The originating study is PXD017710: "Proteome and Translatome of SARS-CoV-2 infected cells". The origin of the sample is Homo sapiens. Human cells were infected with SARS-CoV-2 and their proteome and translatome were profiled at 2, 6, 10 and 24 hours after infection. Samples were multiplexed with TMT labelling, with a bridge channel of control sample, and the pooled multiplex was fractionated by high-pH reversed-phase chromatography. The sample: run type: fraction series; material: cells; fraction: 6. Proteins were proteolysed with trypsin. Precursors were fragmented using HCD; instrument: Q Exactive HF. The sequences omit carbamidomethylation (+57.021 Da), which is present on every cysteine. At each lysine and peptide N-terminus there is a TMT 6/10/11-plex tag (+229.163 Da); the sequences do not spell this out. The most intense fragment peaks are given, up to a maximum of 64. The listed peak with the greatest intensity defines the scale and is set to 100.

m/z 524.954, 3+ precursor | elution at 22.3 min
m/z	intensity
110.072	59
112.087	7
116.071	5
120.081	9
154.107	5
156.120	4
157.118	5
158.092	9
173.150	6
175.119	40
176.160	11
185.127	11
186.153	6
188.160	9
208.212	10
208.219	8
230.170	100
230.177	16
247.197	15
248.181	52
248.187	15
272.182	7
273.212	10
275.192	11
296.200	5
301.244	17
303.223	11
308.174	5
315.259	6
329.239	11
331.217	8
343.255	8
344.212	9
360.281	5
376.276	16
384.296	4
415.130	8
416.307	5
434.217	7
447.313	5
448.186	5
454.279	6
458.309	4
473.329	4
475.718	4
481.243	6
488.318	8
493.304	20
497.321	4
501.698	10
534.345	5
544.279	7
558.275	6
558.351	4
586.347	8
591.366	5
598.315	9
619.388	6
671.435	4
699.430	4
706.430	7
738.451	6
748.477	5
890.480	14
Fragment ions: y1+ 175.119; y4+ 458.309; y6+ 706.430; b1+ 344.212; b3++ 308.174; b5++ 434.217; b7++ 558.275; y1-NH3+ 158.092; b3-NH3+ 598.315; immonium H 110.072; immonium R-NH3 112.087; immonium F 120.081; cleaved tag 230.170
Plausible peptides:
#1 NRDHDTFLAVR [0.98]
PTMs: only the fixed ones; Molecular formula: C65[13C]4H110N21[15N]O20; Calculated mass: 1571.8371 Da; Residues the ladder does not order: R2-D3, H4-D5, T6-F7, L8-V10